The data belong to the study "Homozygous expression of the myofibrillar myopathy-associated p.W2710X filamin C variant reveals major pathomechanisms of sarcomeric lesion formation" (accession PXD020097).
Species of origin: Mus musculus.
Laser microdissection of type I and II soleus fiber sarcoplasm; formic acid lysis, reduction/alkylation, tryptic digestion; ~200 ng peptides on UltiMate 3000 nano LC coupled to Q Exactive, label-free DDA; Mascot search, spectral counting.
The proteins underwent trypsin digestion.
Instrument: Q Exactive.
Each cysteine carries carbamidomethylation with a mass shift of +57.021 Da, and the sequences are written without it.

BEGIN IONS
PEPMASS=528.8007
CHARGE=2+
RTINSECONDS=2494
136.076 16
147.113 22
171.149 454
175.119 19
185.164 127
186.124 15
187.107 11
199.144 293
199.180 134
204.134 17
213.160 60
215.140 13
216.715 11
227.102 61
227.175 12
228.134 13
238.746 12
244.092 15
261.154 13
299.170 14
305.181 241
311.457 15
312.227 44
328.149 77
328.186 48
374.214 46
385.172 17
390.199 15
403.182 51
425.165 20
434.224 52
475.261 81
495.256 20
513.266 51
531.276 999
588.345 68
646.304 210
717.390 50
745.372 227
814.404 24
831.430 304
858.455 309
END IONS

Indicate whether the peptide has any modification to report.
None.

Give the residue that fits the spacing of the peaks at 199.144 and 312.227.
The residue mass of leucine or isoleucine (L/I) is 113.084, which matches the gap of 113.083.

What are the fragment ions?
147.113 y1; 204.134 y2; 305.181 y3; 434.224 y4; 531.276 y5; 646.304 y6; 745.372 y7; 858.455 y8; 199.144 b2; 312.227 b3; 186.124 y2-H2O; 187.107 y2-NH3; 513.266 y5-H2O; 171.149 a2; 185.164 internal-VI-CO; 213.160 internal-VI; 227.102 internal-PE; 328.149 internal-PET; 328.186 internal-IVD; 385.172 internal-PETG

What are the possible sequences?
VVIVDPETGK, 99%

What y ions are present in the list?
y1, y2, y3, y4, y5, y6, y7 and y8.